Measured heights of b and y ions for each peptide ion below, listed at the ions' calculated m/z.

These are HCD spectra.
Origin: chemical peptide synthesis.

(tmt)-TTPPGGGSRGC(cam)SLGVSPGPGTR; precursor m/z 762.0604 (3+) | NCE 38
175.119 33 y1
244.135 2 y5^2
276.167 2 y2
292.661 7 y6^2
331.218 52 b1
333.188 2 y3
336.177 2 y7^2
430.241 13 y4
432.266 79 b2
487.262 9 y5
520.788 18 b9^2
584.315 32 y6
629.314 4 b11^2
671.347 26 y7
672.830 5 b12^2
683.393 6 b5
700.857 2 y14^2
729.372 6 b13^2
740.414 6 b6
744.373 4 y15^2
757.883 28 b14^2
770.416 8 y8
797.435 7 b7
801.394 3 y17^2
807.417 22 b15^2
827.437 29 y9
829.905 6 y18^2
850.933 40 b16^2
878.431 31 y19^2
884.468 7 b8
926.958 100 y20^2
927.970 52 b18^2
940.521 11 y10
977.482 32 y21^2
1005.007 3 b20^2
1027.553 9 y11
1055.531 10 b21^2
1187.584 5 y12
1244.605 12 y13

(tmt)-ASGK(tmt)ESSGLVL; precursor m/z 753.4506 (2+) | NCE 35
231.170 4 y2
301.207 9 b1
388.239 3 b2
466.284 11 b5^2
509.800 7 b6^2
553.316 10 b7^2
581.827 59 b8^2
638.369 100 b9^2
687.903 54 b10^2
931.561 1 b5
1162.647 2 b8
1205.694 4 y10
1275.731 2 b9

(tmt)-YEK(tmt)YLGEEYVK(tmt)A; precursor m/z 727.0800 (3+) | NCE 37
393.234 16 b1
440.271 29 b3^2
447.313 75 y2
521.802 86 b4^2
546.381 31 y3
578.344 40 b5^2
606.855 26 b6^2
671.376 49 b7^2
709.445 37 y4
735.898 100 b8^2
817.429 63 b9^2
829.482 18 y10^2
838.487 32 y5
866.964 37 b10^2
894.003 20 y11^2
967.530 33 y6
1024.551 44 y7
1137.635 19 y8
1300.699 11 y9

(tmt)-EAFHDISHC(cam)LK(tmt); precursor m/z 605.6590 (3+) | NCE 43
357.692 27 b4^2
359.213 23 b1
376.276 63 y1
393.728 11 y4^2
415.206 96 b5^2
430.250 50 b2
437.244 4 y5^2
471.748 2 b6^2
489.360 48 y2
515.264 5 b7^2
577.318 100 b3
583.793 4 b8^2
649.390 75 y3
714.377 9 b4
786.449 12 y4
829.404 58 b5
873.481 13 y5
942.488 7 b6
986.565 3 y6
1029.520 5 b7

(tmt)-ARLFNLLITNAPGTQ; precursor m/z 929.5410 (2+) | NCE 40
147.076 63 y1
248.124 56 y2
301.207 6 b1
305.146 13 y3
402.198 100 y4
457.308 13 b2
473.235 10 y5
529.340 79 b7^2
570.393 3 b3
585.882 29 b8^2
636.406 14 b9^2
693.427 13 b10^2
717.461 4 b4
728.945 3 b11^2
831.504 12 b5
944.588 15 b6
1057.672 19 b7
1170.756 6 b8
1271.804 3 b9
1385.847 12 b10
1456.884 1 b11

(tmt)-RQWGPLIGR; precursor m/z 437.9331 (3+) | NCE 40
175.119 100 y1
193.639 24 b1^2
232.140 34 y2
257.669 11 b2^2
278.184 9 y5^2
345.224 35 y3
350.708 3 b3^2
379.219 52 b4^2
386.271 30 b1
427.745 49 b5^2
458.309 59 y4
484.287 29 b6^2
540.829 3 b7^2
555.361 61 y5
612.383 53 y6
757.431 13 b4
798.462 21 y7
926.521 10 y8
967.568 5 b6

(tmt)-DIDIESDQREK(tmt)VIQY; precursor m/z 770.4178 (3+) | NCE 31
182.081 2 y1
310.140 3 y2
345.197 9 b1
458.281 3 b2
573.308 22 b3
646.880 100 y8^2
651.330 2 b9^2
686.392 6 b4
704.393 1 y9^2
715.852 2 b10^2
747.909 11 y10^2
815.435 8 b5
868.973 14 y12^2
879.550 2 y5
902.467 1 b6
926.486 2 y13^2
944.015 2 b12^2
983.028 4 y14^2
1008.593 2 y6
1017.494 33 b7

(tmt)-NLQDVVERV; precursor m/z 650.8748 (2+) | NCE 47
118.086 2 y1
274.187 24 y2
344.213 58 b1
403.230 10 y3
457.297 27 b2
502.298 46 y4
585.356 16 b3
601.367 33 y5
700.383 100 b4
716.394 4 y6
799.451 15 b5
844.452 2 y7
898.520 4 b6
957.536 2 y8

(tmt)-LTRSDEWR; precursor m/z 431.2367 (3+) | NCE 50
175.119 100 y1
300.705 8 b3^2
343.254 33 b1
361.198 35 y2
401.735 9 b5^2
444.302 9 b2
490.241 11 y3
605.268 3 y4
692.300 6 y5

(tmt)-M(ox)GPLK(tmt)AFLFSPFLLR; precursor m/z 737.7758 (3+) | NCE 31
175.119 79 y1
288.203 6 y2
377.206 19 b1
434.227 7 b2
501.315 39 b5^2
536.833 36 b6^2
610.367 54 b7^2
644.364 4 b4
645.408 25 y5
666.909 60 b8^2
732.440 53 y6
740.444 35 b9^2
783.960 52 b10^2
784.482 63 y11^2
879.509 56 y7
889.550 37 y13^2
906.020 52 b12^2
918.061 100 y14^2
962.562 46 b13^2
992.593 47 y8
1019.104 25 b14^2
1139.661 35 y9
1210.698 36 y10

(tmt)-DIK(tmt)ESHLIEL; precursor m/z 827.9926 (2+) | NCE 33
345.197 6 b1
458.281 3 b2
516.310 6 b5^2
584.840 78 b6^2
624.372 1 y5
641.382 100 b7^2
655.898 1 y9^2
697.924 68 b8^2
711.404 2 y6
762.445 56 b9^2
815.539 2 b3
944.582 5 b4
1031.614 3 b5
1168.673 3 b6
1197.704 1 y8
1310.788 2 y9

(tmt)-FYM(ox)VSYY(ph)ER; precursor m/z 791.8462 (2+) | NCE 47
175.119 100 y1
304.162 16 y2
377.239 89 b1
540.302 51 b2
547.191 6 y3
687.337 5 b3
710.255 14 y4
786.406 1 b4
797.287 9 y5
873.438 1 b5
896.355 5 y6